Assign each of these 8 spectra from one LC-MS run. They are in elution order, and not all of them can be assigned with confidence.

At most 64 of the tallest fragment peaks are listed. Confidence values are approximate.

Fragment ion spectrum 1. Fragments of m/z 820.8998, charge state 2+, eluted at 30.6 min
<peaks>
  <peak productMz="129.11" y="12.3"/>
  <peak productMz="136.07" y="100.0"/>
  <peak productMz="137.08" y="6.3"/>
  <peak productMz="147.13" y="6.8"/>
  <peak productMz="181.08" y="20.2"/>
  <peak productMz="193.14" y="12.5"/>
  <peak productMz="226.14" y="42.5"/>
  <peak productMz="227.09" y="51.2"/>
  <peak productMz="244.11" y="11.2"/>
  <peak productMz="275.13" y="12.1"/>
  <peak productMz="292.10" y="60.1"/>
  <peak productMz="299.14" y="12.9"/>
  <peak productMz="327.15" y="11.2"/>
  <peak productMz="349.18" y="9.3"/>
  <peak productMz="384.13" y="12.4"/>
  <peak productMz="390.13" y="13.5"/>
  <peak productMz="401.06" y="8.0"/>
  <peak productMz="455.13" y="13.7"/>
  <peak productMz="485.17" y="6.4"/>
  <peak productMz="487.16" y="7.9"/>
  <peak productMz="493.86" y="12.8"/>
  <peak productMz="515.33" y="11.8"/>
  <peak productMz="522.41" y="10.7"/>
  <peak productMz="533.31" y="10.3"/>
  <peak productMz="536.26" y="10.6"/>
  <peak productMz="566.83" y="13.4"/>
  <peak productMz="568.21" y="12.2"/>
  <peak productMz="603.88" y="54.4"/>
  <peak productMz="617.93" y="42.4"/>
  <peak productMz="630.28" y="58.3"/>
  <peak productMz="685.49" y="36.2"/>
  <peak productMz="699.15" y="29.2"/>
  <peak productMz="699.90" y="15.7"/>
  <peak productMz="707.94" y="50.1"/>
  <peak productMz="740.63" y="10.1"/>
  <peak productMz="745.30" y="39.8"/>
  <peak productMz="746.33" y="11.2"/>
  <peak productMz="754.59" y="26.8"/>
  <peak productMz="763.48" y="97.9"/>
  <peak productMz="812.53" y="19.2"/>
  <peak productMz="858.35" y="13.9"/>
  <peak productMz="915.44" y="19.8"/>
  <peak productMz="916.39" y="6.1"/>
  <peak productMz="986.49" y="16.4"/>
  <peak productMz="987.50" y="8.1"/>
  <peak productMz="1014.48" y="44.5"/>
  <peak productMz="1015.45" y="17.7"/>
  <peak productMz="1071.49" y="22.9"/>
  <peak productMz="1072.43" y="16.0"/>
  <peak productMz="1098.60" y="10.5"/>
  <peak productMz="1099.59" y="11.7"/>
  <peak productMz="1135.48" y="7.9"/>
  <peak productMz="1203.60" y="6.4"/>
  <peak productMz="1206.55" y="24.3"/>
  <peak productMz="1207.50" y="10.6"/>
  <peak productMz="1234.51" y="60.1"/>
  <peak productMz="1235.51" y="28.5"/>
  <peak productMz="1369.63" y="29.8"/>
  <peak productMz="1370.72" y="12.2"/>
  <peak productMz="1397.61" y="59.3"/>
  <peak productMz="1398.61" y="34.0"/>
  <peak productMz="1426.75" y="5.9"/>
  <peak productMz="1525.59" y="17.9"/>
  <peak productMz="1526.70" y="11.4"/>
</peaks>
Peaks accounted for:
136.07	Imm-Y
226.14	y2-18
227.09	y2-17
244.11	y2
390.13	y3-17
487.16	a4
515.33	b4
536.26	b10^2
617.93	b11^2
630.28	b5
745.30	b6
746.33	b6 isotope
763.48	b13^2
858.35	b7
915.44	b8
916.39	b8 isotope
986.49	a9
1014.48	b9
1015.45	b9 isotope
1071.49	b10
1072.43	b10 isotope
1206.55	a11
1234.51	b11
1235.51	b11 isotope
1369.63	a12
1397.61	b12
1398.61	b12 isotope
1525.59	b13
1526.70	b13 isotope
Proposed sequence: TRKEN[Deamidated]DLGVGYYQP
Estimated confidence: 98%
Explained intensity: 61%
Cleavages seen: 10 of 13
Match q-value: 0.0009

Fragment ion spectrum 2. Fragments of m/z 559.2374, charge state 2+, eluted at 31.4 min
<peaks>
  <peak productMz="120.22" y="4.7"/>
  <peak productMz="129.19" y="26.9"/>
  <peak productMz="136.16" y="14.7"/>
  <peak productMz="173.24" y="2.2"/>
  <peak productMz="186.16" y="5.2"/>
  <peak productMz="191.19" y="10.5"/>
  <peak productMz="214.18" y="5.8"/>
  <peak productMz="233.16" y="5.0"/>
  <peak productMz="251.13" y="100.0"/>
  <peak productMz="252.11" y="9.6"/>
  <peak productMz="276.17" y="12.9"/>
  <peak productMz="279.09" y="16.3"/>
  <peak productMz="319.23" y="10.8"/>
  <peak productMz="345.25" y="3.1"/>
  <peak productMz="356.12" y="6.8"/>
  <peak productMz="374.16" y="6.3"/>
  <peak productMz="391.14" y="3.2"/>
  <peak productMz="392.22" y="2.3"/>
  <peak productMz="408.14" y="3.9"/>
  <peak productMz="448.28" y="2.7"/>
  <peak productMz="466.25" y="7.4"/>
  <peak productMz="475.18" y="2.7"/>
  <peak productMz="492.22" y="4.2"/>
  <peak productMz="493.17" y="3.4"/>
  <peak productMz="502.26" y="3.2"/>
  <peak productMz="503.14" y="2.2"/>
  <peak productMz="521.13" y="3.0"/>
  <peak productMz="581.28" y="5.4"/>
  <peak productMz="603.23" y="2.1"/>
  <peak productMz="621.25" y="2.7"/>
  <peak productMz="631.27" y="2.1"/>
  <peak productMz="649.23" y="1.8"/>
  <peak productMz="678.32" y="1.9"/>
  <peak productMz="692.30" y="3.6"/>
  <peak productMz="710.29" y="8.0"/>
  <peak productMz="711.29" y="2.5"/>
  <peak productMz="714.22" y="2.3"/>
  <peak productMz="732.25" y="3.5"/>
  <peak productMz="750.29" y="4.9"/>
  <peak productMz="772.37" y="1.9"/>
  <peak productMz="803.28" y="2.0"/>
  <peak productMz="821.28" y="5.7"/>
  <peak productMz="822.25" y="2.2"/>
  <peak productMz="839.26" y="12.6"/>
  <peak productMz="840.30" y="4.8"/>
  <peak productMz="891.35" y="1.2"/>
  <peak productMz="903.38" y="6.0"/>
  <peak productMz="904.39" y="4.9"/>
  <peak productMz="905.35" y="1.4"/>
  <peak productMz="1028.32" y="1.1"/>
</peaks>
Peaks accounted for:
136.16	Imm-Y
191.19	y2
251.13	a2
279.09	b2
319.23	y3
408.14	b3
448.28	y4-18
466.25	y4
581.28	y5
692.30	y6-18
710.29	y6
711.29	y6 isotope
821.28	y7-18
839.26	y7
840.30	y7 isotope
1028.32	b8
Proposed sequence: DYEEDFKTA
Estimated confidence: 99%
Explained intensity: 58%
Cleavages seen: 7 of 8
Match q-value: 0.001

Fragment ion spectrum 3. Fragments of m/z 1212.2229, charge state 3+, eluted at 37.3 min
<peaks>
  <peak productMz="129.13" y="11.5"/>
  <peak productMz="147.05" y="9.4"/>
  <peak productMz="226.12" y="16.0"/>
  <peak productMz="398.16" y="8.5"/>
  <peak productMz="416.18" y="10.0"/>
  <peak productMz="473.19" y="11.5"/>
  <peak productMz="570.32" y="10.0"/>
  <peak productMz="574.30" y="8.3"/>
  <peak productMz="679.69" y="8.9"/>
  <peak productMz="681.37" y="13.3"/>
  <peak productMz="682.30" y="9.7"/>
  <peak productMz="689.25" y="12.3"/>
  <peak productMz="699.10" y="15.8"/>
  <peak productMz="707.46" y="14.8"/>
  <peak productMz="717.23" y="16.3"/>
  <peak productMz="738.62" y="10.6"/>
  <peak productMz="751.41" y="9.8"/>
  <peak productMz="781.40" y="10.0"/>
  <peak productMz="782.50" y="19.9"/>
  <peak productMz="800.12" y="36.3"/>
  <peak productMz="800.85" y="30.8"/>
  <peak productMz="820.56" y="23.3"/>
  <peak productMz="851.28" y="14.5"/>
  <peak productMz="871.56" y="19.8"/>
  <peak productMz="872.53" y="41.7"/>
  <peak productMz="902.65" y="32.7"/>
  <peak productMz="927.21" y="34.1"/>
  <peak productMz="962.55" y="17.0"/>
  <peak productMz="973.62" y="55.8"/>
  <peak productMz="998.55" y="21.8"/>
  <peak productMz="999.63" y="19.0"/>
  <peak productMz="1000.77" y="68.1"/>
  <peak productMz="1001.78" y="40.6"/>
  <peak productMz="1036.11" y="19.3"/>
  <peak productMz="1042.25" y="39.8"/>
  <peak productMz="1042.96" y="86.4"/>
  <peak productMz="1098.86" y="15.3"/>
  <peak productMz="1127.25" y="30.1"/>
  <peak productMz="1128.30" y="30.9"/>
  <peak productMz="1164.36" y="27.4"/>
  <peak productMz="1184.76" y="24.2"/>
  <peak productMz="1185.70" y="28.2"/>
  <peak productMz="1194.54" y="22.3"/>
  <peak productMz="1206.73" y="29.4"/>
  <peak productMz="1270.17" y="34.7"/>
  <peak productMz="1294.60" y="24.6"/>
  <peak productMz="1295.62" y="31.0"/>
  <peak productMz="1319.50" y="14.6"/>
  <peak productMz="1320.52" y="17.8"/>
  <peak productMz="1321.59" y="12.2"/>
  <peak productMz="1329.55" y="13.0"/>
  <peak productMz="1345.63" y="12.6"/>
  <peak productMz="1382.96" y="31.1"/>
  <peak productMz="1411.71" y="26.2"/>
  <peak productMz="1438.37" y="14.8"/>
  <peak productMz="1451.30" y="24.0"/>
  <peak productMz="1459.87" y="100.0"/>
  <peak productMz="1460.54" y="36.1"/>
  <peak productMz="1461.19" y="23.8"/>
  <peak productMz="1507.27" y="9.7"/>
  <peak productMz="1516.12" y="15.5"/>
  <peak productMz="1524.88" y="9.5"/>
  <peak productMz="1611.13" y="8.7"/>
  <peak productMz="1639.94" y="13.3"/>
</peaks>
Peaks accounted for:
129.13	y1-18
147.05	y1
398.16	b5-18 or y4-18
416.18	y4 or b5
473.19	y5 or b6
570.32	y6-17 or b7-18
689.25	a8
717.23	b8
751.41	y14^2
800.12	y15^2
871.56	b10
973.62	y29^3
1098.86	y21^2
1164.36	y35^3
1270.17	y25^2
1382.96	y27^2
1459.87	y29^2
1460.54	b30^2
1524.88	b31^2
Proposed sequence: SGIGTGDEPGPQGLN[Deamidated]GEAGPEDPSRETPSQENGPTAK
Estimated confidence: 60%
Next best: SGIGTGDEPGPQGLNGEAGPEDPSRETPSQEN[Deamidated]GPTAK - 10%

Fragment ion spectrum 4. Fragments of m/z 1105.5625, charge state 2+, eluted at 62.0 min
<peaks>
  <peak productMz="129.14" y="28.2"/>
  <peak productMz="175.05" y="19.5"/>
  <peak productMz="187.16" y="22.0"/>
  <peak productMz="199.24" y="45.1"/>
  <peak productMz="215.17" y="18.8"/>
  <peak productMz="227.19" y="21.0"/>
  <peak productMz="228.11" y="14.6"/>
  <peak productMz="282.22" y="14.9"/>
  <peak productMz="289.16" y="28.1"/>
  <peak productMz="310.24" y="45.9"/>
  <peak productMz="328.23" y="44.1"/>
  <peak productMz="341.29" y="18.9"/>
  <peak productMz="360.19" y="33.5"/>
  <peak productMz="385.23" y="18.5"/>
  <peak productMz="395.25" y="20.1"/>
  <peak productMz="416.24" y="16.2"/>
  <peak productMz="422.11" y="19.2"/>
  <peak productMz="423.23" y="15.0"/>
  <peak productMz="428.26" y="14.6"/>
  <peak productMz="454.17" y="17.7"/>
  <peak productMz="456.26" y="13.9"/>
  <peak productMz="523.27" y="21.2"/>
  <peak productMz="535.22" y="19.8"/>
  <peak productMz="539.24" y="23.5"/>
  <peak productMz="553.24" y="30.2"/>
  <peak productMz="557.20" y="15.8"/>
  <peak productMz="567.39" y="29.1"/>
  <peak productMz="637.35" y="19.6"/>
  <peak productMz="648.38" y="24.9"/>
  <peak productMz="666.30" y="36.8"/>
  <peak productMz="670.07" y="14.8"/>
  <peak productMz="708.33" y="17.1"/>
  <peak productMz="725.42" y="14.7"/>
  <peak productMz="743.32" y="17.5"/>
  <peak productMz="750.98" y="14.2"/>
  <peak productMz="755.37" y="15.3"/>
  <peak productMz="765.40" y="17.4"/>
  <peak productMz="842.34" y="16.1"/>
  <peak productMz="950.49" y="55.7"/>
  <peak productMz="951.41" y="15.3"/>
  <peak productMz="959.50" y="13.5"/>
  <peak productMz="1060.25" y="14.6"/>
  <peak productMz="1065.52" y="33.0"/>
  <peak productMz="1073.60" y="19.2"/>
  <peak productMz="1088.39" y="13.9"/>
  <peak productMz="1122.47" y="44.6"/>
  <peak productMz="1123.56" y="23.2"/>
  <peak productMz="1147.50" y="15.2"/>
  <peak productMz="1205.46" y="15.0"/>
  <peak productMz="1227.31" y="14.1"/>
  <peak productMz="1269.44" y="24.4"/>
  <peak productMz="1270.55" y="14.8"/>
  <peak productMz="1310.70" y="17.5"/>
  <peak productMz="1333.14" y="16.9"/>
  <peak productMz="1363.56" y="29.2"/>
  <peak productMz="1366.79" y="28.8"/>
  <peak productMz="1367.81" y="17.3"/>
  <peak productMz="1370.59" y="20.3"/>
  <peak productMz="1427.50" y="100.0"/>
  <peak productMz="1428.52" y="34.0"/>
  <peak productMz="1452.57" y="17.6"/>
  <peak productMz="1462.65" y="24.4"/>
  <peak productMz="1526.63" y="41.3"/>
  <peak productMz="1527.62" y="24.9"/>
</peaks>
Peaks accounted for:
129.14	y1-18
199.24	a2
227.19	b2
289.16	y3
310.24	b3-18
328.23	b3
360.19	y4
523.27	y5
567.39	b6-18
637.35	y6
666.30	b7-18
708.33	y7
765.40	b8-18
950.49	y10
951.41	y10 isotope
1065.52	y11
1122.47	y12
1123.56	y12 isotope
1269.44	y13
1270.55	y13 isotope
1370.59	y14
1427.50	y15
1428.52	y15 isotope
1526.63	y16
1527.62	y16 isotope
Proposed sequence: IITIGSVVGTM[Oxidation]GN[Deamidated]GGQANYAAAK
Estimated confidence: 95%
Explained intensity: 54%
Cleavages seen: 14 of 22

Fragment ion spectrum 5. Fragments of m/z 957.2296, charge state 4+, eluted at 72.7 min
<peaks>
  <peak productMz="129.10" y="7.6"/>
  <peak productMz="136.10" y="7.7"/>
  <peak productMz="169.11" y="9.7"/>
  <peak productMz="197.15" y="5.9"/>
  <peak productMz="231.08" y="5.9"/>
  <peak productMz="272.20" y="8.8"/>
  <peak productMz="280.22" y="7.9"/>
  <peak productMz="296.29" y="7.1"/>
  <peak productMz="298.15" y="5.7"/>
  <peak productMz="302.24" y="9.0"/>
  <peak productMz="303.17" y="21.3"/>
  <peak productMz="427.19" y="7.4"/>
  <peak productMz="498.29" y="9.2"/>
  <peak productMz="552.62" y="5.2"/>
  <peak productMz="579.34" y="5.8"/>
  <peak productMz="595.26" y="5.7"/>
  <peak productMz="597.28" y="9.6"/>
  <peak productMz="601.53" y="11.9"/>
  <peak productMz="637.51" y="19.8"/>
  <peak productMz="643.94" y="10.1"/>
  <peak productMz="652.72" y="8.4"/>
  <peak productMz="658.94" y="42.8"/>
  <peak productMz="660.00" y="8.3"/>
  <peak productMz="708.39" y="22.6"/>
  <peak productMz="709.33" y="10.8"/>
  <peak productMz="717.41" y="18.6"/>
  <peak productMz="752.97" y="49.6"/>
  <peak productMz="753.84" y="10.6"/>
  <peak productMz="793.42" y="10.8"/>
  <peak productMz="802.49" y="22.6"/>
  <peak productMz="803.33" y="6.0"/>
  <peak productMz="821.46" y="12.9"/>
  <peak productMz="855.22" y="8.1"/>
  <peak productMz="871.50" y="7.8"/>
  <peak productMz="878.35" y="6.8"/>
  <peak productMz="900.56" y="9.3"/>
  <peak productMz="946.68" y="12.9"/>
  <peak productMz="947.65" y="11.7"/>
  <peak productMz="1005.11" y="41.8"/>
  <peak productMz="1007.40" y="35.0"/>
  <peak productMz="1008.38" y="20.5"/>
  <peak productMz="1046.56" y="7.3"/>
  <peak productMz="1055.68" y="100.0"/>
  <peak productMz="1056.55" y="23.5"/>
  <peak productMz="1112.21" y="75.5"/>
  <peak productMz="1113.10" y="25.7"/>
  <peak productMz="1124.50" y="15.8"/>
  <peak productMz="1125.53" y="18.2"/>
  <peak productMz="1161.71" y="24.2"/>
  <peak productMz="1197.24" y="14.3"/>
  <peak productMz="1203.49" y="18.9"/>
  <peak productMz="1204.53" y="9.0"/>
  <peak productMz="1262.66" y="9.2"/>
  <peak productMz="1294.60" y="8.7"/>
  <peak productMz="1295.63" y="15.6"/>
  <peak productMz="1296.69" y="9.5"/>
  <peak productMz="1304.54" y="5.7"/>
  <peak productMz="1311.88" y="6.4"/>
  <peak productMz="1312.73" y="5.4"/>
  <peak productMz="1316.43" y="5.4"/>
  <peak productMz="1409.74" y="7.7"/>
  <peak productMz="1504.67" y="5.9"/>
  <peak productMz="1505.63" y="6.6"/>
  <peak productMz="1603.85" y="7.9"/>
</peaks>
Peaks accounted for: none
Proposed sequence: no confident match

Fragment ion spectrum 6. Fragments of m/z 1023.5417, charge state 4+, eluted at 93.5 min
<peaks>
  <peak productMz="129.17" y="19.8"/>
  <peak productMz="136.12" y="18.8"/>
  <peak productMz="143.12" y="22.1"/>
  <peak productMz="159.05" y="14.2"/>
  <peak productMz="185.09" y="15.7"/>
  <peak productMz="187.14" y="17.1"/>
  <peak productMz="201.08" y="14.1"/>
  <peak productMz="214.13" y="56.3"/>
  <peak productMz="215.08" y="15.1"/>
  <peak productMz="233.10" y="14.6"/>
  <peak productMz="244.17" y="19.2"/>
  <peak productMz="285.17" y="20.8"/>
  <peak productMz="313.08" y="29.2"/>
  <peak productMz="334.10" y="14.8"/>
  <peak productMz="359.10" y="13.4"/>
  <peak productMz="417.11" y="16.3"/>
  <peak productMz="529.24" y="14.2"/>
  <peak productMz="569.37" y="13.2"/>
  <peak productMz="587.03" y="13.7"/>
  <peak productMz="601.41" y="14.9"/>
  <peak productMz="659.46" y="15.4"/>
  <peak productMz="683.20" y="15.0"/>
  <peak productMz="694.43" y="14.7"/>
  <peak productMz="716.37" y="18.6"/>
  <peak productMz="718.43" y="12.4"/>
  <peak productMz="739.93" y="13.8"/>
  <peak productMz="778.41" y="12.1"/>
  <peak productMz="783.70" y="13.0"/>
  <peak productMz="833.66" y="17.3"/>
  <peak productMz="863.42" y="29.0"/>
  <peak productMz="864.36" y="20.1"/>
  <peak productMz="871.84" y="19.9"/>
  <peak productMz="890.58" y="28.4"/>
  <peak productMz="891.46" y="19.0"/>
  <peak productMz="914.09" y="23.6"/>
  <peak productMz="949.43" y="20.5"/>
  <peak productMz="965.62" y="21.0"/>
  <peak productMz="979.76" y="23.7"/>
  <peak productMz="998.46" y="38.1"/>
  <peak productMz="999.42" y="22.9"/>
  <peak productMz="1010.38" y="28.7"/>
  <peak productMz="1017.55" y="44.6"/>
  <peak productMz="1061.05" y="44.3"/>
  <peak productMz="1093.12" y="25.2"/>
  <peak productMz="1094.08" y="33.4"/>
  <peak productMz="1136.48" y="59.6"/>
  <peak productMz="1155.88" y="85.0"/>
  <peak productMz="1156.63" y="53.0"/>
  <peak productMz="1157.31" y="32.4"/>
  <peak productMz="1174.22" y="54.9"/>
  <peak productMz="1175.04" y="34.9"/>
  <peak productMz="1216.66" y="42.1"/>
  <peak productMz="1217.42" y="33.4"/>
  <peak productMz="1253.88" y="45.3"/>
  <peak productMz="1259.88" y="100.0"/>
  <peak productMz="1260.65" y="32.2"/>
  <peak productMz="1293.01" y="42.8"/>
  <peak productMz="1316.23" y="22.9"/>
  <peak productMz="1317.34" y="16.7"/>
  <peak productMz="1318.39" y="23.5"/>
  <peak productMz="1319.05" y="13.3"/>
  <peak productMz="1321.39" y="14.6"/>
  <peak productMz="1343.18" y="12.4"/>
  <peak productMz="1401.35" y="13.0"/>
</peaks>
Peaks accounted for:
129.17	y1-18
143.12	b2
159.05	Imm-W
201.08	y2-17
214.13	b3
285.17	a4
313.08	b4
417.11	y4
601.41	y6
683.20	b7
716.37	y7
718.43	y14^2
833.66	b15^2
863.42	y8
864.36	y8 isotope
965.62	y19^2
998.46	y29^3
1155.88	y23^2
1216.66	y34^3 or y12-17
1316.23	y37^3
1318.39	b25-18^2
Proposed sequence: AAAVEQLQVWGQRNNIPVIAQHTGADSASVIFDAIQAAK with an M+3 precursor
Estimated confidence: 80%

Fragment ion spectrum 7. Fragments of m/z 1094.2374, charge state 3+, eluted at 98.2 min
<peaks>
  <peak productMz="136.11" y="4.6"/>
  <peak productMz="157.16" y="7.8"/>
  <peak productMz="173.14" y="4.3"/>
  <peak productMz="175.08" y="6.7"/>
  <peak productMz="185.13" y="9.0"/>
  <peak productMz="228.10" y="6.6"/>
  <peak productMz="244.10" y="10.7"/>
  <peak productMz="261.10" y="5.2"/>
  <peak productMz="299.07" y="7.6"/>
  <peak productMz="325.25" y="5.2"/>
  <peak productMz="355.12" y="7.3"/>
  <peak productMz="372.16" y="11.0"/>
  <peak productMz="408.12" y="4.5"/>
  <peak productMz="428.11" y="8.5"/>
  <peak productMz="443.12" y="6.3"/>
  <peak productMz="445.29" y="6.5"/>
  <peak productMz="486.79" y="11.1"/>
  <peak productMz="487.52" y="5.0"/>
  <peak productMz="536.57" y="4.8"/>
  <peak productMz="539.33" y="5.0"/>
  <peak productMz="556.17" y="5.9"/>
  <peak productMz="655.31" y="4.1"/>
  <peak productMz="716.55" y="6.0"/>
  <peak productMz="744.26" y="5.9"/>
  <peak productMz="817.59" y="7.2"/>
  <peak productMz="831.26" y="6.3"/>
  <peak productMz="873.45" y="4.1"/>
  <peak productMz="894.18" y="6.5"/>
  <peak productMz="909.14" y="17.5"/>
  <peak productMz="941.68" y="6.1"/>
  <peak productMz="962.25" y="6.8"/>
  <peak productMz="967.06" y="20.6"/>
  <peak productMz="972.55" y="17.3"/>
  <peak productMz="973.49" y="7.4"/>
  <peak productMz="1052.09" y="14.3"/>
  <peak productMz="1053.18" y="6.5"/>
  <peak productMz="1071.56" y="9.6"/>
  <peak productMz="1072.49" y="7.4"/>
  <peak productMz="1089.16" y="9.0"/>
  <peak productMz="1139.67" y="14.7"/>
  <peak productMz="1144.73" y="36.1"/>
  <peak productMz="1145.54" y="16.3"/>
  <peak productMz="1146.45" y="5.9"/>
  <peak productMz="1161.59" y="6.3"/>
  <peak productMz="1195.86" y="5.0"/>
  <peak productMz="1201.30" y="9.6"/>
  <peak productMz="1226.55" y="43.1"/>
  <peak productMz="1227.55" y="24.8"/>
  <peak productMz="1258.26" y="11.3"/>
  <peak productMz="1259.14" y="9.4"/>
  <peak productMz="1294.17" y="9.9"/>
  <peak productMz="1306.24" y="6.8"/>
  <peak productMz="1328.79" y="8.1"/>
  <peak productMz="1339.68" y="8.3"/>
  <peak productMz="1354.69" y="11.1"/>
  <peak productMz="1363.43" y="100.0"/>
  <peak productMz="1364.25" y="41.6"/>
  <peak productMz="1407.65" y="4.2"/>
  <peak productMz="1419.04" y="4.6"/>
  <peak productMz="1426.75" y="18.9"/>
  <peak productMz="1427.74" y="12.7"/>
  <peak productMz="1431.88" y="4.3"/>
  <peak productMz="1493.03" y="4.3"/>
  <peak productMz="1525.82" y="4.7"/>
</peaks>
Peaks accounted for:
175.08	y1
185.13	b2
244.10	y2-18
299.07	b3
428.11	b4
486.79	y9^2
556.17	b5
716.55	y14^2
817.59	y16^2
909.14	y26^3
967.06	y18^2
972.55	y9
973.49	y9 isotope
1052.09	y20^2
1144.73	y11 or y22^2
1161.59	b11-17
1201.30	y23^2
1258.26	y24^2
1354.69	y26-17^2 or y26-18^2
1363.43	y26^2
1431.88	y14
Proposed sequence: AINEQPLNLGQGIWLSDSAEGN[Deamidated]LRSAIAVSR
Estimated confidence: 75%

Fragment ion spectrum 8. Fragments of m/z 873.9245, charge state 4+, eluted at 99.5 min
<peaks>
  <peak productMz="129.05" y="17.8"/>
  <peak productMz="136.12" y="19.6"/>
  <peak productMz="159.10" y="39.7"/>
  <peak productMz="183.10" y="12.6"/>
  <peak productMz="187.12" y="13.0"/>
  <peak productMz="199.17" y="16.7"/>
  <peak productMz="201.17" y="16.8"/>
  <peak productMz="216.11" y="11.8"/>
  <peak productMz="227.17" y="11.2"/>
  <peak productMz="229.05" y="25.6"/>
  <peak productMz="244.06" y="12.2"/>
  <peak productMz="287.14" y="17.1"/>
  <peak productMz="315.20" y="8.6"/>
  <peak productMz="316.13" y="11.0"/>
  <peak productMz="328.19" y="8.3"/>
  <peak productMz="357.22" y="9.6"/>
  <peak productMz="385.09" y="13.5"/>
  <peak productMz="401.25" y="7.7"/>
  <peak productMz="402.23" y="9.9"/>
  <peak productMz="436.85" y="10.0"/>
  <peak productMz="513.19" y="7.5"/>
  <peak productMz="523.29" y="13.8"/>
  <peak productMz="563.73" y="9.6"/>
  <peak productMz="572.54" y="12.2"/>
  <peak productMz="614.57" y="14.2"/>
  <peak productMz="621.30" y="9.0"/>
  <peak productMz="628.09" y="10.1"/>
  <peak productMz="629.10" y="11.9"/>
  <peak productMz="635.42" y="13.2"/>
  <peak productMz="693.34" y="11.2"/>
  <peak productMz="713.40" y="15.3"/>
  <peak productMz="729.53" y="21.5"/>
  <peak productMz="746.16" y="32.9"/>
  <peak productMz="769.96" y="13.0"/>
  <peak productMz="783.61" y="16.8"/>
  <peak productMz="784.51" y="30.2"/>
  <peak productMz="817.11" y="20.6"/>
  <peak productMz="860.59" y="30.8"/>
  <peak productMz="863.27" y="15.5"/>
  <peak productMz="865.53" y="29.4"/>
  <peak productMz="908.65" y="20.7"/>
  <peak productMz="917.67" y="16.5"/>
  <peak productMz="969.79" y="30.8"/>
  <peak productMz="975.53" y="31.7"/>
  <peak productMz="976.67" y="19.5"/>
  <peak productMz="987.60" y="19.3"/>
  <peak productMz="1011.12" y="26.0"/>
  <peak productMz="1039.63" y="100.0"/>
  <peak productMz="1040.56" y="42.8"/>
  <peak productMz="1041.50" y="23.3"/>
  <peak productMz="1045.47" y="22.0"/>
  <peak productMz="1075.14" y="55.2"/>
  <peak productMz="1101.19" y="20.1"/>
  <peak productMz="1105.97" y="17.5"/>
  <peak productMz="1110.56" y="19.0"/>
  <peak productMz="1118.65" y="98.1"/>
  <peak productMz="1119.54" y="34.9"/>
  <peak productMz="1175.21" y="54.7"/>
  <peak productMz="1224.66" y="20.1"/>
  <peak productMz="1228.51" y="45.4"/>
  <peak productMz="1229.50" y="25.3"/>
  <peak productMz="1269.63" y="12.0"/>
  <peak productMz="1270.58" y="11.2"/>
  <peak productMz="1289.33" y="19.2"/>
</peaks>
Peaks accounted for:
136.12	Imm-Y
159.10	Imm-W
229.05	y2-17
385.09	b3-18
513.19	b4-18
523.29	b8^2
628.09	b5-18
629.10	b5-17 or b10^2
729.53	y12^2
746.16	y20^3
817.11	b6 or y22^3
860.59	y14^2
975.53	y16^2
1011.12	y17^2
1039.63	y18^2
1045.47	b8
1075.14	y19^2
1118.65	y20^2
1175.21	y21^2
1224.66	y22^2
1228.51	y10
1229.50	y10 isotope
1289.33	y23^2
Proposed sequence: ESWQDK[Carbamyl]VEVLSAGADDYVTKPFHIEEVMAR
Estimated confidence: 40%

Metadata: Proteolysis was carried out with trypsin. How were the spectra acquired? On Orbitrap Fusion, using HCD. Fragment masses are of low resolution, good to about 0.5 m/z.